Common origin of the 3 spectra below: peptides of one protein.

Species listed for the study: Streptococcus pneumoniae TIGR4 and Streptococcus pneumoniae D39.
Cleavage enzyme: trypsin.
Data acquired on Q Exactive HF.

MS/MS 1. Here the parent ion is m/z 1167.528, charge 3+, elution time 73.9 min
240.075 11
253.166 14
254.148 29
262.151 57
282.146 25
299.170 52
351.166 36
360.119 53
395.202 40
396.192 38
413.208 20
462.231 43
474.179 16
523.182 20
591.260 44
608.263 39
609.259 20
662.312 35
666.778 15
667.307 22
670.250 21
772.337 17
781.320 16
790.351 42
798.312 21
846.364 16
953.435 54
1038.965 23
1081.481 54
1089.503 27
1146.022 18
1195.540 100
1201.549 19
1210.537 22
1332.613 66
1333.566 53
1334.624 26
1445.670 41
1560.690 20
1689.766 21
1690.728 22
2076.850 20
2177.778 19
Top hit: QGINPDM(+15.99)YFQITGTTQEDLHNQYQAEAESR
Estimated confidence: very strong, 99%
Competing matches: none found
Interpreted peaks:
240.075 11 n/a
253.166 14 n/a
254.148 29 n/a
262.151 57 y2+
282.146 25 b3-NH3+
299.170 52 b3+
351.166 36 n/a
360.119 53 n/a
395.202 40 b4-H2O+
396.192 38 b4-NH3+
413.208 20 b4+
462.231 43 y4+
474.179 16 n/a
523.182 20 n/a
591.260 44 n/a
608.263 39 b6-NH3+
609.259 20 n/a
662.312 35 y6+
666.778 15 n/a
667.307 22 n/a
670.250 21 n/a
772.337 17 b7+
781.320 16 n/a
790.351 42 n/a
798.312 21 int PDM(+15.99)YFQ
846.364 16 n/a
953.435 54 y8+
1038.965 23 y18++
1081.481 54 y9+
1089.503 27 y19++
1146.022 18 y20++
1195.540 100 y10+
1201.549 19 b21-H2O++
1210.537 22 b10+
1332.613 66 y11+
1333.566 53 n/a
1334.624 26 n/a
1445.670 41 y12+
1560.690 20 y13+
1689.766 21 y14+
1690.728 22 n/a
2076.850 20 n/a
2177.778 19 n/a

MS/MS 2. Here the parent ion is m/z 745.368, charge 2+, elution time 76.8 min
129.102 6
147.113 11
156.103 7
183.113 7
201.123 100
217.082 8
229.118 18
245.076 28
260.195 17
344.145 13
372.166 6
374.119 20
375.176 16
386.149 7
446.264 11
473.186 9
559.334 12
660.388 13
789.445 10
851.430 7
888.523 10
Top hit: DIDEEVETLADLK
Estimated confidence: very strong, 99%
Competing matches: none found
Interpreted peaks:
129.102 6 y1-H2O+
147.113 11 y1+
156.103 7 n/a
183.113 7 n/a
201.123 100 a2+
217.082 8 int DE-CO
229.118 18 b2+
245.076 28 int DE
260.195 17 y2+
344.145 13 b3+
372.166 6 n/a
374.119 20 int DEE
375.176 16 n/a
386.149 7 n/a
446.264 11 y4+
473.186 9 b4+
559.334 12 y5+
660.388 13 y6+
789.445 10 y7+
851.430 7 n/a
888.523 10 n/a

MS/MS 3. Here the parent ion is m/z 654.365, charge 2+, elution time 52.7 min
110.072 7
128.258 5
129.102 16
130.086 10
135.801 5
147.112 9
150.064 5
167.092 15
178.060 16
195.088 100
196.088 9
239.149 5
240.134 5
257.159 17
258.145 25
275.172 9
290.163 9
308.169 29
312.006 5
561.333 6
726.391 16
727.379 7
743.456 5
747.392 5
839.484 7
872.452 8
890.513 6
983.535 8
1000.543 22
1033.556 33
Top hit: GHLPRPIFDQK
Estimated confidence: very strong, 99%
Competing matches: none found
Interpreted peaks:
110.072 7 Imm-H
128.258 5 n/a
129.102 16 y1-H2O+
130.086 10 y1-NH3+
135.801 5 n/a
147.112 9 y1+
150.064 5 n/a
167.092 15 a2+
178.060 16 n/a
195.088 100 b2+
196.088 9 n/a
239.149 5 n/a
240.134 5 n/a
257.159 17 y2-H2O+
258.145 25 y2-NH3+
275.172 9 y2+
290.163 9 b3-H2O+
308.169 29 b3+
312.006 5 n/a
561.333 6 b5+
726.391 16 int PRPIFD
727.379 7 n/a
743.456 5 n/a
747.392 5 y6+
839.484 7 n/a
872.452 8 n/a
890.513 6 n/a
983.535 8 y8-NH3+
1000.543 22 y8+
1033.556 33 b9+

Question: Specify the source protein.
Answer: Trigger factor (tig, Q04M73, Streptococcus pneumoniae).

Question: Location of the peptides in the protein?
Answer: GHLPRPIFDQK (47-57), DIDEEVETLADLK (257-269), QGINPDMYFQITGTTQEDLHNQYQAEAESR (328-357).

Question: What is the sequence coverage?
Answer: covered=54; length=427 residues; coverage=13%